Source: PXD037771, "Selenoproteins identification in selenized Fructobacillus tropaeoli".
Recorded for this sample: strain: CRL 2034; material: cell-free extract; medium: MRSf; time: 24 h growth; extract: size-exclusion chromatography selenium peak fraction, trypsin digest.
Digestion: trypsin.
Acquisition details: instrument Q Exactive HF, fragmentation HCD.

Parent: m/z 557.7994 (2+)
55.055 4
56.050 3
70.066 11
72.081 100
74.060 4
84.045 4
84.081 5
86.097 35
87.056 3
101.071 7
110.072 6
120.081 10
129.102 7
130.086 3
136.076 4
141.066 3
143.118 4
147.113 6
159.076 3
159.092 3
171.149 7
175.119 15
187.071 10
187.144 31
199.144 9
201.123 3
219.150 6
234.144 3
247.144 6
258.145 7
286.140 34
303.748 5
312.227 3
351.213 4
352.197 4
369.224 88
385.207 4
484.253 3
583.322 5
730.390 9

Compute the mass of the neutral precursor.
1113.584 Da = 2 × (m/z − 1.00728).

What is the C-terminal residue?
The residue is arginine (R).

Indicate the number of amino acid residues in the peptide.
10 residues in total.

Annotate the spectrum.
y1 +R (175.119); y3 +PP (369.224); y4 +D (484.253); y5 +V (583.322); y6 +F (730.390); b2 +AD (187.071); b3 +V (286.140); b4 +V (385.207); y3-H2O (351.213); y3-NH3 (352.197); a2 (159.076); a3 (258.145); int. VV-CO (171.149); int. VV (199.144); int. VF-CO (219.150); int. VF (247.144); imm(P) (70.066); imm(V) (72.081); imm(F) (120.081)

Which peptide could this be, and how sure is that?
{"ADVVFVDPPR": "99%"}

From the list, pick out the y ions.
y1, y3, y4, y5 and y6.

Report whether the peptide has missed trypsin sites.
Count: 0.

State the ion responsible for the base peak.
That peak, m/z 72.081, is imm(V): the immonium ion of valine.